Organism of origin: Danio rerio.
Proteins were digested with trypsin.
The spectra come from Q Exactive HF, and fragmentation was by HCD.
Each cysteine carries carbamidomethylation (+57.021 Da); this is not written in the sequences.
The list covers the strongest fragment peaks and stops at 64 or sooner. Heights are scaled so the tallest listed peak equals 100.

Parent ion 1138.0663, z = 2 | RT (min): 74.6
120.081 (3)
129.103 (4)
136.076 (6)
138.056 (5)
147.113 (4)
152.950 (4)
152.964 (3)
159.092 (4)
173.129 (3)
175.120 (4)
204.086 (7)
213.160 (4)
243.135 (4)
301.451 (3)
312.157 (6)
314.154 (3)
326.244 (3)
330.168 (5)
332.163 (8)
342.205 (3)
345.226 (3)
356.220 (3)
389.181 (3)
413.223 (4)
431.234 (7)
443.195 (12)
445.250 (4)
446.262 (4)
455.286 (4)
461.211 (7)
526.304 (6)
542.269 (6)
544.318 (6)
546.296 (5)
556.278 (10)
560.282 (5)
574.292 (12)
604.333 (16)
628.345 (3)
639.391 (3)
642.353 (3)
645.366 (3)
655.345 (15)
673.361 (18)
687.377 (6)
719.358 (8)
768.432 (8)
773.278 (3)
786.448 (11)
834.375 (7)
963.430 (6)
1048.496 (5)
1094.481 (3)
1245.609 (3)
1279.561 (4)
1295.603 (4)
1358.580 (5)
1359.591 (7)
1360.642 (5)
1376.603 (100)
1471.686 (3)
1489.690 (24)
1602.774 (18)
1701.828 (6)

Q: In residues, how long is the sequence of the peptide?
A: 21 residues.

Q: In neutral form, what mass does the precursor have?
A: That works out to 2274.118 Da: (m/z − 1.00728) × 2.

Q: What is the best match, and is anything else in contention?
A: ELSMLVLLPNAMEDDGTGLEK (99%)

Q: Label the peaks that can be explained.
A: 1376.603 (y13) | 1489.690 (y14) | 1602.774 (y15) | 673.361 (b6) | 604.333 (y6) | 655.345 (b6-H2O) | 574.292 (b5) | 443.195 (b4-H2O) | 786.448 (b7) | 556.278 (b5-H2O) | 719.358 (y7) | 768.432 (b7-H2O) | 332.163 (int. LSM) | 461.211 (b4) | 1359.591 (y13-NH3) | 431.234 (int. SMLV) | 312.157 (b3-H2O) | 963.430 (y9) | 1701.828 (y16) | 1358.580 (y13-H2O) | 546.296 (a5) | 330.168 (b3) | 129.103 (y1-H2O) | 243.135 (b2) | 147.113 (y1) | 1279.561 (y12) | 213.160 (int. LV) | 445.250 (int. LSML) | 446.262 (y4) | 326.244 (int. LVL) | 1094.481 (y10) | 1471.686 (y14-H2O) | 645.366 (a6) | 314.154 (int. LSM-H2O)

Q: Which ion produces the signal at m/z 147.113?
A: Peak m/z 147.113 -> y1: the last residue (K), charge 1+.